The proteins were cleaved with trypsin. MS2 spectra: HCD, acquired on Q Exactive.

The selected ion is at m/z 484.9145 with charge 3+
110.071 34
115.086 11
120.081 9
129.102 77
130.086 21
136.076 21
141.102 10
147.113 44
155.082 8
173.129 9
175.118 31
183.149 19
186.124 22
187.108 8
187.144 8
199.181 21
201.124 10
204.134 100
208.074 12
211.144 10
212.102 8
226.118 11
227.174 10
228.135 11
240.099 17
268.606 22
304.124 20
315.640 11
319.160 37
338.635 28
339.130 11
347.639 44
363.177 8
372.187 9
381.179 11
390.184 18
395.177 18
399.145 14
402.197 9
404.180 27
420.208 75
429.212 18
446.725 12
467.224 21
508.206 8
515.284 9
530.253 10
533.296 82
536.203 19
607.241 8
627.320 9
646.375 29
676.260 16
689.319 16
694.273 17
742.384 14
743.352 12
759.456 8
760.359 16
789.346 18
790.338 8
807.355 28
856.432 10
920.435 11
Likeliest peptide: M(ox)NHHASLIITN(deam)GK
Estimated probability: 50%
Other possibilities: M(ox)NHHASLILTN(deam)GK - 50%
Leucine and isoleucine cannot be told apart here.
Fragment assignments, assuming the first: 204.13 y2, 533.30 y5, 129.10 y1-H2O, 420.21 y4, 347.64 b6++, 147.11 y1, 319.16 y3, 110.07 immonium H, 646.38 y6, 807.36 b7, 338.64 b6-H2O++, 404.18 b7++, 268.61 b4++, 186.12 y2-H2O, 199.18 int. LI-CO, 130.09 y1-NH3, 304.12 b5++, 536.20 b4, 789.35 b7-H2O, 395.18 b7-H2O++, 694.27 b6, 676.26 b6-H2O, 399.15 b3, 743.35 b7-CH4SO, 920.44 b8, 339.13 b6-NH3++, 201.12 int. SL, 227.17 int. LI, 173.13 int. SL-CO, 515.28 y5-H2O, 402.20 y4-H2O, 607.24 b5, 759.46 y7, 508.21 a4, 187.11 y2-NH3, 790.34 b7-NH3